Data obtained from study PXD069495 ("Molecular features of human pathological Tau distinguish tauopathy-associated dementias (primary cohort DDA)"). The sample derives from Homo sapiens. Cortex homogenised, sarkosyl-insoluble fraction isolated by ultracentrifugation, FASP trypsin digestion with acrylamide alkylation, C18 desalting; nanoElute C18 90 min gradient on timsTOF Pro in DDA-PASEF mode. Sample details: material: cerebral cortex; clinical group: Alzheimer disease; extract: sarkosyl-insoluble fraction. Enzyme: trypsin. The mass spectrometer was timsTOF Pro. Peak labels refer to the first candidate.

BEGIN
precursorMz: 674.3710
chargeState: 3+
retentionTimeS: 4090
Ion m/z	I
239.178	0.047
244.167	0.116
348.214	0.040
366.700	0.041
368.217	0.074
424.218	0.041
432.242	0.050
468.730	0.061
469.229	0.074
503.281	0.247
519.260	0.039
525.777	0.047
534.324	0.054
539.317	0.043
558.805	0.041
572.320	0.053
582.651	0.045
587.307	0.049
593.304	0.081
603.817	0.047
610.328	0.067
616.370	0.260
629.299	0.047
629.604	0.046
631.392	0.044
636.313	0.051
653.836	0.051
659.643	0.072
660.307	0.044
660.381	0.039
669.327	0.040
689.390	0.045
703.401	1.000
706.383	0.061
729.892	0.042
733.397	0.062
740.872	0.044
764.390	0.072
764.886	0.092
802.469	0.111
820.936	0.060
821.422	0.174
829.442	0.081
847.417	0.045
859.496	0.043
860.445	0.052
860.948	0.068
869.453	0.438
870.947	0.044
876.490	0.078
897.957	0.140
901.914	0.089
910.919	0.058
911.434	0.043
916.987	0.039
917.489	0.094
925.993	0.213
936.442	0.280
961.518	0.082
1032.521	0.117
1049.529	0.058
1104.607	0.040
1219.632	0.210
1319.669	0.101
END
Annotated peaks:
y2: 244.167
y4: 432.242
y5: 503.281
internal PLHASS: 593.304
b12++: 610.328
y6: 616.370
b6: 631.392
y7: 703.401
y15++: 764.390
y15++ 13C: 764.886
y8: 802.469
y16++: 820.936
y17-H2O++: 860.445
y17-NH3++: 860.948
y17++: 869.453
b9: 876.490
y18-H2O++: 916.987
y9: 917.489
y18++: 925.993
y19++: 961.518
y10: 1032.521
b11: 1104.607
b12: 1219.632
y13: 1319.669
Candidate: VAIPLHASSLDDVSLASTPK
Chance of being right: 0.99
Theoretical neutral mass: 2020.0841 Da
Precursor error: +3.5 ppm
Explained intensity: 60%
Cleavages seen: 16 of 19
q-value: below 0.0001
Taxon: Homo sapiens
Measured neutral mass: 2020.091 Da